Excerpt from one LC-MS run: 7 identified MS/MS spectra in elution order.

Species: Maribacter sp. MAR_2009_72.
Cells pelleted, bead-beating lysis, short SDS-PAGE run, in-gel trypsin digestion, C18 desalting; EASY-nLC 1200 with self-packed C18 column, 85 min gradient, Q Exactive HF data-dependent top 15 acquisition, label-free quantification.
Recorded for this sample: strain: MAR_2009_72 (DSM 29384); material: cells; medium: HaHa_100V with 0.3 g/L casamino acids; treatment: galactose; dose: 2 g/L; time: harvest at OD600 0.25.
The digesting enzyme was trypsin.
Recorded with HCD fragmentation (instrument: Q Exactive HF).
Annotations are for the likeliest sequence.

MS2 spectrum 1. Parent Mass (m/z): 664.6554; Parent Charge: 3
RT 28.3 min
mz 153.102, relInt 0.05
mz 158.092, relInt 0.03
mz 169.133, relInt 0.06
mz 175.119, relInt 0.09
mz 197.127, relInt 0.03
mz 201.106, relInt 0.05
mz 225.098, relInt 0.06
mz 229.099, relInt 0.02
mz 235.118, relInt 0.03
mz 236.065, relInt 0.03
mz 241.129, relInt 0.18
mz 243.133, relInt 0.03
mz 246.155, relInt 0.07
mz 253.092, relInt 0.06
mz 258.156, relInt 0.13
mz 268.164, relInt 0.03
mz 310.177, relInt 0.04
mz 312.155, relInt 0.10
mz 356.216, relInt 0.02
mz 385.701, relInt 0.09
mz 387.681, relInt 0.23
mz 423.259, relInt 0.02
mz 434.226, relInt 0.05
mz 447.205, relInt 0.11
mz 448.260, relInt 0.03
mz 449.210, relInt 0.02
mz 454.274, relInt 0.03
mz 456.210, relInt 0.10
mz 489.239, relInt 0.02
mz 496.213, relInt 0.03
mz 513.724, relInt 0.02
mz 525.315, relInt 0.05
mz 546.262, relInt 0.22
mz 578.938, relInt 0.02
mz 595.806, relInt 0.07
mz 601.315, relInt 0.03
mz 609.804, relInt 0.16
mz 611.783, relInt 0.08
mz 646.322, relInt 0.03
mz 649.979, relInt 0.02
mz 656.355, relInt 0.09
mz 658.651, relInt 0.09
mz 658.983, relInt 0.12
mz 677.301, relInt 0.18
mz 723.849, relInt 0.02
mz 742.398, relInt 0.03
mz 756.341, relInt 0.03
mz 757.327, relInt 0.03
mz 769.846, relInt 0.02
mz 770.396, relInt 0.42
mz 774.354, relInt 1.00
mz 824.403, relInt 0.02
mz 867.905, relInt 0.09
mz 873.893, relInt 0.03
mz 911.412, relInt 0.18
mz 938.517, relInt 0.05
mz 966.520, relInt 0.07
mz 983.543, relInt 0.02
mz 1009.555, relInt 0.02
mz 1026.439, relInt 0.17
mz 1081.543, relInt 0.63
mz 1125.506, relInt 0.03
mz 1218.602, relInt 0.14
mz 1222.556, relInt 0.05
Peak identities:
mz,ion
175.119,y1
489.239,y5
546.262,y6
677.301,y7
774.354,y8
387.681,y8(2+)
911.412,y9
456.210,y9(2+)
1026.439,y10
513.724,y10(2+)
1125.506,y11
1222.556,y12
611.783,y12(2+)
769.846,y15(2+)
867.905,y17(2+)
578.938,y17(3+)
258.156,b2
454.274,b4
525.315,b5
656.355,b6
770.396,b7
385.701,b7(2+)
434.226,b8(2+)
966.520,b9
1081.543,b10
1218.602,b11
609.804,b11(2+)
723.849,b13(2+)
158.092,y1-17
756.341,y8-18
757.327,y8-17
447.205,y9-18(2+)
241.129,b2-17
742.398,a7
938.517,a9
658.651,precursor-18(3+)
658.983,precursor-17(3+)
169.133,internal-PV-28
197.127,internal-PV
201.106,internal-PM-28
225.098,internal-DH-28
229.099,internal-PM
235.118,internal-HP
253.092,internal-DH
268.164,internal-PVA
312.155,internal-PVD
449.210,internal-PVDH
Peptide call: TRPVAMNPVDHPMGGGE[Methyl]GR, strong
Calculated monoisotopic mass: 1990.9465 Da
Cleavages seen: 13 of 18
Neutral mass: 1990.944 Da
Residues whose order the peaks leave open: T1-R2, P3-V4, G15-G18

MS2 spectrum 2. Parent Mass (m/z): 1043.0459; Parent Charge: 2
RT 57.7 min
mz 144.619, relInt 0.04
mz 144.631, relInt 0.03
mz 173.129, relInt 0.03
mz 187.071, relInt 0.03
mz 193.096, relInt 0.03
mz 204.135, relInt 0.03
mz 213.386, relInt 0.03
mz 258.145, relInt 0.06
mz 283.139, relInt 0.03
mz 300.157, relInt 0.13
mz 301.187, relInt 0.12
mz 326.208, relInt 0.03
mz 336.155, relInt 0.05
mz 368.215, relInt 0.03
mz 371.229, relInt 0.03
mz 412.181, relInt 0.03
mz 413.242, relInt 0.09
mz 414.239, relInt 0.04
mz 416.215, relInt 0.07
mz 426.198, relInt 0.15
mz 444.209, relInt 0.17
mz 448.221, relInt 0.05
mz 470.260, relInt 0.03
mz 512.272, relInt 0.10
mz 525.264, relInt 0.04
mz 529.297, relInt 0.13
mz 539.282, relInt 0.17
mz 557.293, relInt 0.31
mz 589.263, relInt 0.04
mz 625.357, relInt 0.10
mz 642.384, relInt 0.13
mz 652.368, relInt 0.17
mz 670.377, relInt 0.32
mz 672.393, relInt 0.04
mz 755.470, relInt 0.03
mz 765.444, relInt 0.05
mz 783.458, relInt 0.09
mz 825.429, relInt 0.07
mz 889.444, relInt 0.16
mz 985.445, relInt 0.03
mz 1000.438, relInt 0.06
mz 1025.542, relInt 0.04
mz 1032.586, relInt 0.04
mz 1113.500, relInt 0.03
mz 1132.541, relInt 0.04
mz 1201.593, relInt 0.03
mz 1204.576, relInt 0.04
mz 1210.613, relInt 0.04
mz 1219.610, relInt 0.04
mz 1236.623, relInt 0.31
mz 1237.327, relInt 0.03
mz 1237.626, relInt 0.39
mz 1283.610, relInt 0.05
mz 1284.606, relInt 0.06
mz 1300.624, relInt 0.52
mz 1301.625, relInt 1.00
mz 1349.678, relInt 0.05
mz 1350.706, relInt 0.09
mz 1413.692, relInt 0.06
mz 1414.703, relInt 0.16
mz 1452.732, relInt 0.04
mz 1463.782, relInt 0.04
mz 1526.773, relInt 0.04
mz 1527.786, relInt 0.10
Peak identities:
mz,ion
204.135,y2
301.187,y3
448.221,y4
889.444,y9
1132.541,y11
1300.624,y13
1413.692,y14
1526.773,y15
258.145,b3
444.209,b5
557.293,b6
670.377,b7
783.458,b8
1236.623,y13-64
1283.610,y13-17
426.198,b5-18
539.282,b6-18
652.368,b7-18
765.444,b8-18
416.215,a5
529.297,a6
642.384,a7
755.470,a8
283.139,internal-PAN
300.157,internal-IGE
412.181,internal-PANE
413.242,internal-IGEI
589.263,internal-PGSSIM[Oxidation]
1237.626,y13-64 isotope
1284.606,y13-17 isotope
1301.625,y13 isotope
1414.703,y14 isotope
1527.786,y15 isotope
Peptide call: SGIGEIIIPANEPGSSIM[Oxidation]PGK picked at isotope +2, very strong
Calculated monoisotopic mass: 2082.0667 Da
Cleavages seen: 10 of 20
Neutral mass: 2084.077 Da (M+2 peak)
Residues whose order the peaks leave open: S1-I3, G4-E5, P9-A10, N11-E12, P13-I17, G20-K21

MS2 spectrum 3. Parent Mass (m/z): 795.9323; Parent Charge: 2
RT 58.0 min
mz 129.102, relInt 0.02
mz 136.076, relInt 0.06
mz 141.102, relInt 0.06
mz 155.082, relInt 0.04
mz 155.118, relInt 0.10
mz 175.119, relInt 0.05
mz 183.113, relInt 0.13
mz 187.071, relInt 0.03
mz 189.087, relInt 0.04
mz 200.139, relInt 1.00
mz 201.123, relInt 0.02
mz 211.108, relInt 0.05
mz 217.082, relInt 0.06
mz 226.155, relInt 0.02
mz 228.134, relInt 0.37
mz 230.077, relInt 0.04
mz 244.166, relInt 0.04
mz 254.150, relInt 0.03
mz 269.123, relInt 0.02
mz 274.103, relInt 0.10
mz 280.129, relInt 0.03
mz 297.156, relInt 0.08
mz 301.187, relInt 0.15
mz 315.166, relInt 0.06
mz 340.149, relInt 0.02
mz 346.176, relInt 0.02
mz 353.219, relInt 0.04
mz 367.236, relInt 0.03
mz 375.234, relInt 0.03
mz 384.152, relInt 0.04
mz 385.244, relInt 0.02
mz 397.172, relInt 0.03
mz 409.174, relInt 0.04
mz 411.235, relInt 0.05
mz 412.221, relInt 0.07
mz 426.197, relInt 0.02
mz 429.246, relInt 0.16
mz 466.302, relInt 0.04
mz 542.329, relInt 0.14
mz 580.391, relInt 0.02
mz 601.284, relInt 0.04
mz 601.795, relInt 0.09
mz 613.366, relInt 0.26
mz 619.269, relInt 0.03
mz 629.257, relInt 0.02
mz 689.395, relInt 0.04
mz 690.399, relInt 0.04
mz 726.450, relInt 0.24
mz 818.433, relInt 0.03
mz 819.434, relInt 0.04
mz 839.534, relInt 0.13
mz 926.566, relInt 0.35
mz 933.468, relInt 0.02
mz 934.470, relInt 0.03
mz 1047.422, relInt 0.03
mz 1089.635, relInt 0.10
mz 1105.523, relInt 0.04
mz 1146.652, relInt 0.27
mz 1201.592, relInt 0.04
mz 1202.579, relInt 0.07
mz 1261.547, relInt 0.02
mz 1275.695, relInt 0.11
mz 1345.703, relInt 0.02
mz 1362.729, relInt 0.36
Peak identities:
mz,ion
244.166,y2
301.187,y3
429.246,y4
542.329,y5
613.366,y6
726.450,y7
839.534,y8
926.566,y9
1089.635,y10
1146.652,y11
1275.695,y12
1362.729,y13
228.134,b2
315.166,b3
129.102,y1-18
226.155,y2-18
411.235,y4-18
412.221,y4-17
1345.703,y13-17
211.108,b2-17
297.156,b3-18
426.197,b4-18
200.139,a2
155.082,internal-GP
183.113,internal-IS-18
187.071,internal-EG
189.087,internal-SE-28
201.123,internal-IS
217.082,internal-SE
274.103,internal-SEG
385.244,internal-SLLA
136.076,Y immonium
Peptide call: NISEGYSLLAIQGPK picked at isotope +1, very strong
Calculated monoisotopic mass: 1588.8461 Da
Cleavages seen: 12 of 14
Neutral mass: 1589.850 Da (M+1 peak)
Residues whose order the peaks leave open: N1-I2, P14-K15

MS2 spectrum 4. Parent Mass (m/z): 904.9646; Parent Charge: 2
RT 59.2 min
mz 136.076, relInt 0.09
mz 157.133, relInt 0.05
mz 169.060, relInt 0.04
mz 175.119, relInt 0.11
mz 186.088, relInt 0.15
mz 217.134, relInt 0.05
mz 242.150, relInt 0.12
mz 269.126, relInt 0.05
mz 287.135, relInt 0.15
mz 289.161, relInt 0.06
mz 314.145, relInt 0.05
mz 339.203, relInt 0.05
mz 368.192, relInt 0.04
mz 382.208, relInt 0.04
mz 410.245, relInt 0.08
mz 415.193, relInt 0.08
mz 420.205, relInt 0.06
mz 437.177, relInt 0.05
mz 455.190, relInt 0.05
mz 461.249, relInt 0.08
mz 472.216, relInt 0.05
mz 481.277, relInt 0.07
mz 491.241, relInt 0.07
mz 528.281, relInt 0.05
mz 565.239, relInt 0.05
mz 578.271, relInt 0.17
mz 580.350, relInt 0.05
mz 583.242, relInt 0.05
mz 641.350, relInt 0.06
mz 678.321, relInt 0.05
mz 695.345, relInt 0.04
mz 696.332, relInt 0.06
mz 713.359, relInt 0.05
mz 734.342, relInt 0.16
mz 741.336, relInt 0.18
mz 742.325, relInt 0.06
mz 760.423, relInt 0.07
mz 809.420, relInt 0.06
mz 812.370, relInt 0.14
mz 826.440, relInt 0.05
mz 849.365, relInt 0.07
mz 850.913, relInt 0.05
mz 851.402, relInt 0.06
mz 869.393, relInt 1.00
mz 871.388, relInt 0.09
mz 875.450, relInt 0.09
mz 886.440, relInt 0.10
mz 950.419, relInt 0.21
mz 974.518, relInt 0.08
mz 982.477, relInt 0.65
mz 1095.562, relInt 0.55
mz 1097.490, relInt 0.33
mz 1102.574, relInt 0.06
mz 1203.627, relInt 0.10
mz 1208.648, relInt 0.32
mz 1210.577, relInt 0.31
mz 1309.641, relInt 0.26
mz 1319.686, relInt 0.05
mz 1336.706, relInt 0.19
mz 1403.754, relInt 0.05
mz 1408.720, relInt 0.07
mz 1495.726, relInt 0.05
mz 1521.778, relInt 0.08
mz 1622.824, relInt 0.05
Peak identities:
mz,ion
175.119,y1
289.161,y2
420.205,y3
491.241,y4
578.271,y5
741.336,y6
812.370,y7
869.393,y8
982.477,y9
1095.562,y10
1208.648,y11
1336.706,y12
1521.778,y14
1622.824,y15
186.088,b2
287.135,b3
472.216,b5
713.359,b7
826.440,b8
1319.686,y12-17
169.060,b2-17
269.126,b3-18
455.190,b5-17
583.242,b6-17
695.345,b7-18
696.332,b7-17
809.420,b8-17
242.150,internal-QL
314.145,internal-GQQ
415.193,internal-QTGQ
136.076,Y immonium
Peptide call: GQTGQQLLLGAYSAMNR picked at isotope +1, very strong
Calculated monoisotopic mass: 1806.9047 Da
Cleavages seen: 14 of 16
Neutral mass: 1807.915 Da (M+1 peak)
Residues whose order the peaks leave open: G1-Q2, G4-Q5

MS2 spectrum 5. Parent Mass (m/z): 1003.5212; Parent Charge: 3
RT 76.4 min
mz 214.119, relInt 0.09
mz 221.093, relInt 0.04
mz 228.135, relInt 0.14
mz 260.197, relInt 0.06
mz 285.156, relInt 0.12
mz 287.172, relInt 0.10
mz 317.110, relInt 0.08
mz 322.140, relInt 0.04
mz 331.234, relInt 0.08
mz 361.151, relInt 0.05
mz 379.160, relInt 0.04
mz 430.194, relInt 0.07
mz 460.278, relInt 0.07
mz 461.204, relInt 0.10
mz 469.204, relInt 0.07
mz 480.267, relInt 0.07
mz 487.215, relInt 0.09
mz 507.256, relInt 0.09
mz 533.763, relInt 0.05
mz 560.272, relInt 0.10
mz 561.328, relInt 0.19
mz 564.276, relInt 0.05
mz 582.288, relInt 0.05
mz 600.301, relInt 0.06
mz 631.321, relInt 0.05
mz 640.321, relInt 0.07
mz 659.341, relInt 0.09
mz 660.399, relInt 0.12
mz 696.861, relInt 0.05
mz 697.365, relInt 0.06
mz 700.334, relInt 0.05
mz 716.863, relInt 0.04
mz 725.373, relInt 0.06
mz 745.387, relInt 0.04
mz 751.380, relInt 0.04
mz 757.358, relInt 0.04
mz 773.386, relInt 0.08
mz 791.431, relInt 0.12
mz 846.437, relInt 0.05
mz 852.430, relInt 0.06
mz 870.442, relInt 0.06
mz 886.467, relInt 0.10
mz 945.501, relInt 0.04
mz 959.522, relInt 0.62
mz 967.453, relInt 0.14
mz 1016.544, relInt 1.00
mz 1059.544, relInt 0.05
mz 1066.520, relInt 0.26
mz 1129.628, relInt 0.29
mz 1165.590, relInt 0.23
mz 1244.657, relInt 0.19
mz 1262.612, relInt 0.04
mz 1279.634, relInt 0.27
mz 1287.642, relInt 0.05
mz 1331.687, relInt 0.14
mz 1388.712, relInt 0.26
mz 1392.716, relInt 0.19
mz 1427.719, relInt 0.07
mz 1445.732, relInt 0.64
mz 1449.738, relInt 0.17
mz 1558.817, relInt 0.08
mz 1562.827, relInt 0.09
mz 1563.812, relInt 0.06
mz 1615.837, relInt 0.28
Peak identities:
mz,ion
260.197,y2
331.234,y3
460.278,y4
561.328,y5
660.399,y6
791.431,y7
959.522,y9
480.267,y9(2+)
1016.544,y10
1129.628,y11
1244.657,y12
1331.687,y13
1388.712,y14
1445.732,y15
1558.817,y16
1615.837,y17
221.093,b2
322.140,b3
379.160,b4
507.256,b5
751.380,b7
852.430,b8
967.453,b9
1066.520,b10
533.763,b10(2+)
1165.590,b11
1279.634,b12
640.321,b12(2+)
1392.716,b13
696.861,b13(2+)
1449.738,b14
725.373,b14(2+)
1562.827,b15
1427.719,y15-18
361.151,b4-18
1262.612,b12-17
631.321,b12-18(2+)
716.863,b14-17(2+)
214.119,internal-VN
228.135,internal-NI
285.156,internal-NIG
287.172,internal-TGK
317.110,internal-GGSD
461.204,internal-PFTD
560.272,internal-PFTDV
659.341,internal-PFTDVV
697.365,b13(2+) isotope
Peptide call: GYTGKPFTDVVNIGIGGSDLGPAMVTEALK picked at isotope +1, very strong
Calculated monoisotopic mass: 3006.5372 Da
Cleavages seen: 25 of 29
Source protein: Glucose-6-phosphate isomerase (pgi, A0A1H4KFU8)
Position in protein: 142-171
Neutral mass: 3007.542 Da (M+1 peak)
Residues whose order the peaks leave open: G1-Y2, P6-F7, P22-A23, L29-K30

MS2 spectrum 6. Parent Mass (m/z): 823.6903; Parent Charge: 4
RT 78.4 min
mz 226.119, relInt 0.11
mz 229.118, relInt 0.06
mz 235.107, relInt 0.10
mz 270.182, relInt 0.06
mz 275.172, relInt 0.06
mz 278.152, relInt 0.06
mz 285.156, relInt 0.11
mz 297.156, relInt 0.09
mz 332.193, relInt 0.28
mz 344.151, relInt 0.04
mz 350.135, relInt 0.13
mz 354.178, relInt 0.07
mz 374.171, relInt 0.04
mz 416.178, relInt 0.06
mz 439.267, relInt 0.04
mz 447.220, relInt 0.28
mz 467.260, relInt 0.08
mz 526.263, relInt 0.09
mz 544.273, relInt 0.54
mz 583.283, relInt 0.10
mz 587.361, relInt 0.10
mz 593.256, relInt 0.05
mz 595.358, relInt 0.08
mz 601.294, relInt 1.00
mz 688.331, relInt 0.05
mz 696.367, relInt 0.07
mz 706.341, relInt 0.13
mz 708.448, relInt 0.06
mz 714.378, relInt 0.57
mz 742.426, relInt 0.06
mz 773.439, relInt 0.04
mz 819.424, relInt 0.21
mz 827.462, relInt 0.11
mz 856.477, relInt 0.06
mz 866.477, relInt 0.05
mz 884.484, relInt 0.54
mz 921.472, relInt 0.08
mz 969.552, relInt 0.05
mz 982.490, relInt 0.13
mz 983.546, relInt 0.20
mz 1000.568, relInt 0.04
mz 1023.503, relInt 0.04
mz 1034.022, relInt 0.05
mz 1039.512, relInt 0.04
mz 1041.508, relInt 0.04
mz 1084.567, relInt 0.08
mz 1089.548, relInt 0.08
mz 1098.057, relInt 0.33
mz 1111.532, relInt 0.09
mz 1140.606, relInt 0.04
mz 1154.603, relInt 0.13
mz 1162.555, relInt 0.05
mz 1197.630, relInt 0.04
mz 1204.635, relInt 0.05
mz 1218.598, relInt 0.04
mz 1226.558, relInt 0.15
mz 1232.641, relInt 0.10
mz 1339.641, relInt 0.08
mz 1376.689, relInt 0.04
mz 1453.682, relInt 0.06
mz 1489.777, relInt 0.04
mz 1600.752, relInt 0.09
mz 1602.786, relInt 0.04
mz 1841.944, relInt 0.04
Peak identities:
mz,ion
275.172,y3
332.193,y4
447.220,y5
544.273,y6
601.294,y7
714.378,y8
827.462,y9
884.484,y10
983.546,y11
235.107,b2
350.135,b3
593.256,b5
706.341,b6
819.424,b7
982.490,b8
1111.532,b9
1226.558,b10
1339.641,b11
1453.682,b12
1600.752,b13
1841.944,b15
921.472,b15(2+)
1034.022,b17(2+)
1098.057,b19(2+)
1154.603,b20(2+)
1232.641,b22(2+)
773.439,y17-17(2+)
688.331,b6-18
1089.548,b19-17(2+)
226.119,internal-PQ
229.118,internal-DL
270.182,internal-GIV
297.156,internal-PQA
354.178,internal-PQAG
467.260,internal-PQAGI
Peptide call: AYDDKLLYEDLNFKLPQAGIVGIIGPN[Deamidated]GAGK picked at isotope +1, strong
Calculated monoisotopic mass: 3289.7234 Da
Cleavages seen: 23 of 30
Source protein: Energy-dependent translational throttle protein EttA (ettA, A0A1H4QLP4)
Position in protein: 341-371
Neutral mass: 3290.732 Da (M+1 peak)
Residues whose order the peaks leave open: A1-Y2, D4-K5, K14-L15, P16-Q17, A18-G19, A29-K31

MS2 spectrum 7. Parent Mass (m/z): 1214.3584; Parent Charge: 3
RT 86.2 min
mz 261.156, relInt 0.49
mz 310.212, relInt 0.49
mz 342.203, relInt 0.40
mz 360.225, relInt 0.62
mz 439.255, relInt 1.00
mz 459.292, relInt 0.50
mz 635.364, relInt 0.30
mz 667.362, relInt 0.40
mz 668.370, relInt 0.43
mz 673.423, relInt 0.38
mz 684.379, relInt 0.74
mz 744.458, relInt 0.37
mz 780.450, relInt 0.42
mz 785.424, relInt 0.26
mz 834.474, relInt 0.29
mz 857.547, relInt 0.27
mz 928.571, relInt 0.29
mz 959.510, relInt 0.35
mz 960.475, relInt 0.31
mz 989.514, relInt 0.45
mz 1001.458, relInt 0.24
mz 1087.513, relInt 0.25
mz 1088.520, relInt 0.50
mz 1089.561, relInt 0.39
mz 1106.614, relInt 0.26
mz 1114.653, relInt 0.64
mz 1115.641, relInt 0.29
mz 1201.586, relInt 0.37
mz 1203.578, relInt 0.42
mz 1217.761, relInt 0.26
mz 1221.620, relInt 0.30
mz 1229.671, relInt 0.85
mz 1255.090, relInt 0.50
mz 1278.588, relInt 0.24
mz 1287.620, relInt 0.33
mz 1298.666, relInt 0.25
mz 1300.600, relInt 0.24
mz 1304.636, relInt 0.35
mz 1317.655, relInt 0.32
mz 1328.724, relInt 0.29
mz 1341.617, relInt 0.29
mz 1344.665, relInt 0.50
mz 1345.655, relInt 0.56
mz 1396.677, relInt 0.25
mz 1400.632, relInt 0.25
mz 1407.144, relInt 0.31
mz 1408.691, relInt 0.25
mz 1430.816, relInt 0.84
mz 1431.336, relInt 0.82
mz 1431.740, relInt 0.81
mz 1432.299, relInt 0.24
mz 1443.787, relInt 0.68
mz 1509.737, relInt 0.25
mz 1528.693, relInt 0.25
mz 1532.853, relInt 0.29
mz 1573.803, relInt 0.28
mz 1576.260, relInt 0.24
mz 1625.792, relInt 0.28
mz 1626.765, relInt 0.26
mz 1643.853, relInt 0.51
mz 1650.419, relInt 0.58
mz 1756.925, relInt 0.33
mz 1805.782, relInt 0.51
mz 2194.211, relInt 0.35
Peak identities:
mz,ion
261.156,y2
360.225,y3
459.292,y4
673.423,y6
744.458,y7
857.547,y8
928.571,y9
1114.653,y11
1229.671,y12
1328.724,y13
1443.787,y14
1643.853,y16
1756.925,y17
1430.816,y28(2+)
342.203,b3
439.255,b4
780.450,b7
310.212,internal-LPV
Peptide call: DLLPVLEPVAQSGKPLLIIAEDVDGEALATLVVNK picked at isotope +1, strong
Calculated monoisotopic mass: 3639.0386 Da
Cleavages seen: 16 of 34
Neutral mass: 3640.053 Da (M+1 peak)
Residues whose order the peaks leave open: D1-L3, V5-E7, P8-I18, A20-E21, G25-E26, T30-L31, N34-K35